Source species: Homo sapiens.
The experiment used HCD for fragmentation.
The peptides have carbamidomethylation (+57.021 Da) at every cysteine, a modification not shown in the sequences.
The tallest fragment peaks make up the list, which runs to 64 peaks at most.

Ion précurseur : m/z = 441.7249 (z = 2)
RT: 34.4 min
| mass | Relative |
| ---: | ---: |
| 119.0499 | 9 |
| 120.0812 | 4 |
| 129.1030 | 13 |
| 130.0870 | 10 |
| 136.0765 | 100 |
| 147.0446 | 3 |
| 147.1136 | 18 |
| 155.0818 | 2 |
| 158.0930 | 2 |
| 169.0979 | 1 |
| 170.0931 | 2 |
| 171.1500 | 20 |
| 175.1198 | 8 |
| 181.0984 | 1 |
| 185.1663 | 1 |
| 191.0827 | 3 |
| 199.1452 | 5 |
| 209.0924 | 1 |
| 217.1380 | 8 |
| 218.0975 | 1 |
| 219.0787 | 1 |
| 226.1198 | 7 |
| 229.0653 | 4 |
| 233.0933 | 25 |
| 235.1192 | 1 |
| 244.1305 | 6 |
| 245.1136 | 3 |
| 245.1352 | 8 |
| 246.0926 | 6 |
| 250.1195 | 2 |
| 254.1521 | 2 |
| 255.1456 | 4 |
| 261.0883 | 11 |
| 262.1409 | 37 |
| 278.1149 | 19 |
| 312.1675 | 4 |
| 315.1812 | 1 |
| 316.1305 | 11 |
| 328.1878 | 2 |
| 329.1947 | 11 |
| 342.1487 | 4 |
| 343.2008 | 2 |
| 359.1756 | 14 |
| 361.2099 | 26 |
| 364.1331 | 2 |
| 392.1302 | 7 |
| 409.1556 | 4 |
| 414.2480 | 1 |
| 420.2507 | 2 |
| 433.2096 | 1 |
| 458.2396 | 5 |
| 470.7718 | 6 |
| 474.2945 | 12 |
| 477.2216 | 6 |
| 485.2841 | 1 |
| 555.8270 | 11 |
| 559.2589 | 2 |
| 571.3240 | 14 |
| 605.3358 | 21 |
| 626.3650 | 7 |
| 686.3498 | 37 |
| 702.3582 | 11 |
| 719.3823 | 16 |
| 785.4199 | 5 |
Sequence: YNMLVDK [high]
Molecular formula: C39H63N9O12S
Monoisotopic mass: 881.4317 Da
Mass error: +4.0 ppm
From protein: Intraflagellar transport protein 74 homolog (IFT74, Q96LB3)
Protein positions: 153-159
Organism: Homo sapiens
Neutral mass: 881.435 Da
Order not fixed by the main ion series: none
Marked peaks:
mz,ion
136.0765,Imm-Y
262.1409,y2
361.2099,y3
605.3358,y5
278.1149,b2
147.1136,y1
719.3823,y6
359.1756,NML internal
129.1030,y1-H2O
474.2945,y4
702.3582,y6-NH3
261.0883,b2-NH3
130.0870,y1-NH3
217.1380,ML-CO internal
245.1352,ML internal
392.1302,b3-NH3
246.0926,NM internal
244.1305,y2-H2O
409.1556,b3
245.1136,y2-NH3
328.1878,LVD internal
250.1195,a2
343.2008,y3-H2O
218.0975,NM-CO internal
433.2096,prec-NH3++